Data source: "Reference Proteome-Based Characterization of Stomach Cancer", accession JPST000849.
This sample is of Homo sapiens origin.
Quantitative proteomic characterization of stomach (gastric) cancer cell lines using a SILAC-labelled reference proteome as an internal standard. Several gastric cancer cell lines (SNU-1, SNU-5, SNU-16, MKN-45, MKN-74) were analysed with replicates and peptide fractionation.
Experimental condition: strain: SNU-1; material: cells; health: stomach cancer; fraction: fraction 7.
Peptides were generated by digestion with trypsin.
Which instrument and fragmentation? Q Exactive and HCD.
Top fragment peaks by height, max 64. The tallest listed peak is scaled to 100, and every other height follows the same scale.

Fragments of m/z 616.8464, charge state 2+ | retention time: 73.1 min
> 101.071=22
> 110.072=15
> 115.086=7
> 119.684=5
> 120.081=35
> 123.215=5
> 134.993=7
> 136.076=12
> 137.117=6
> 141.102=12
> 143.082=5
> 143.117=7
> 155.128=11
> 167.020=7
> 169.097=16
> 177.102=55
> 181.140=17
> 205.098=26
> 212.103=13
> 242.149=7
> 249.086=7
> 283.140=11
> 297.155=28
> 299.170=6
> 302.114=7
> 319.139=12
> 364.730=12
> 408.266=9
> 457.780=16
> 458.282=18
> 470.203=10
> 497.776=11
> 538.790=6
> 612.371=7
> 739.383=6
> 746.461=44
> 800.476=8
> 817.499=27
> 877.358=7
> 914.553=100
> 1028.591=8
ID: GFNPAQPLNIR[Label:13C(6)]
Certainty: secure, 98%
Next best: nothing close
Modifications: a heavy SILAC label on R11
Calculated mass: 1231.6769 Da
Matched intensity: 76%
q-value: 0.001
Taxon: Homo sapiens
Observed mass: 1231.678 Da
Order not fixed by the main ion series: G1-F2, Q6-L8, N9-I10
Fragment assignments:
| m/z | ion |
|---|---|
| 101.071 | imm Q |
| 120.081 | imm F |
| 141.102 | PA-CO internal |
| 169.097 | PA internal |
| 177.102 | a2 |
| 181.140 | y1 |
| 205.098 | b2 |
| 212.103 | NP internal |
| 283.140 | NPA internal |
| 297.155 | PAQ internal |
| 302.114 | b3-NH3 |
| 319.139 | b3 |
| 408.266 | y3 |
| 457.780 | y8++ |
| 458.282 | y8++ iso1 |
| 470.203 | b5-NH3 |
| 746.461 | y6 |
| 800.476 | y7-NH3 |
| 817.499 | y7 |
| 914.553 | y8 |
| 1028.591 | y9 |